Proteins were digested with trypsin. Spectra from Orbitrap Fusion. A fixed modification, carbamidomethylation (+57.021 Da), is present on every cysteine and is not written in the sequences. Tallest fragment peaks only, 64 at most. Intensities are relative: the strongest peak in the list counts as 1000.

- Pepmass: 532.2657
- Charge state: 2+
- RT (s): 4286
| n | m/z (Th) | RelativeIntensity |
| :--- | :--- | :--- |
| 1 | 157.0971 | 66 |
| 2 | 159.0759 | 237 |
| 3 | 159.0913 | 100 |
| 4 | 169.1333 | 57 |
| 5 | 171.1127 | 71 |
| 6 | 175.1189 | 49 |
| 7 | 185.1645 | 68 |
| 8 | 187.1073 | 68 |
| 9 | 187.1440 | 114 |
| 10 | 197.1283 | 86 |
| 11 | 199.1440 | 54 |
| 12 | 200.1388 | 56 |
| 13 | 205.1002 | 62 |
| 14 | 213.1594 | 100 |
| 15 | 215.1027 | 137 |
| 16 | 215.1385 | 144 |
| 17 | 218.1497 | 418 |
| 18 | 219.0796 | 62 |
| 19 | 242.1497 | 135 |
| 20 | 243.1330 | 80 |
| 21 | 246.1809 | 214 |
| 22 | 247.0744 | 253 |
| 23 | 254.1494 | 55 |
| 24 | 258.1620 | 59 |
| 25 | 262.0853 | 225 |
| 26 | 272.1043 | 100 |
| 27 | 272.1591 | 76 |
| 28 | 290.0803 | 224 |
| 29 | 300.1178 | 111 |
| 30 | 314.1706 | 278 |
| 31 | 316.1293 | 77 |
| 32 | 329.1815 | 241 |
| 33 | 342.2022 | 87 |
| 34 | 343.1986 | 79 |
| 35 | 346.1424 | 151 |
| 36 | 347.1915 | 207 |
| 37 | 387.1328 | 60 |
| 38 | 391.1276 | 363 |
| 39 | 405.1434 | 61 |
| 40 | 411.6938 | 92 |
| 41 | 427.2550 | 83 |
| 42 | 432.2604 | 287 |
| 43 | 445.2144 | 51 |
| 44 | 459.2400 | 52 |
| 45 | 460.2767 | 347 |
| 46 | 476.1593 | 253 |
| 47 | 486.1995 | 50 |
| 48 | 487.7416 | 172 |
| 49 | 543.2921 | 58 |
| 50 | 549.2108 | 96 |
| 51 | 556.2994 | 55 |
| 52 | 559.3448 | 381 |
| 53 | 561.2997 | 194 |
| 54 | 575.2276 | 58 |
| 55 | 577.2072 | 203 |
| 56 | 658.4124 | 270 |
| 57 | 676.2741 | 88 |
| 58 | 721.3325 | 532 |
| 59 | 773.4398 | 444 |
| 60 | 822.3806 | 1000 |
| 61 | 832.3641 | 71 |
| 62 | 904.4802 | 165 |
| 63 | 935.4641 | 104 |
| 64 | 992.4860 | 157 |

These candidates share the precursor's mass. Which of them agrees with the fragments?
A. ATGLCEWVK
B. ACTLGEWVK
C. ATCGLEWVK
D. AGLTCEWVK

D; AGLTCEWVK. b and y ions matched in the spectrum: 6 for A, 4 for B, 4 for C and 10 for D.

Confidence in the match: near certain
Annotated peaks: 159.0913 (W immonium); 242.1497 (b3); 246.1809 (y2); 254.1494 (internal GLT-H2O); 272.1591 (internal GLT); 343.1986 (b4); 391.1276 (internal TCE); 411.6938 (y6++); 432.2604 (y3); 476.1593 (internal CEW); 487.7416 (y8-H2O++); 543.2921 (y4-H2O); 561.2997 (y4); 575.2276 (internal CEWV); 577.2072 (internal TCEW); 721.3325 (y5); 822.3806 (y6); 935.4641 (y7); 992.4860 (y8)
Looks chimeric with: GTMDVVLEAK, 2+, precursor 531.78. Ions: 159.0759 (b2); 218.1497 (y2); 347.1915 (y3); 405.1434 (b4); 460.2767 (y4); 559.3448 (y5); 658.4124 (y6); 773.4398 (y7); 904.4802 (y8)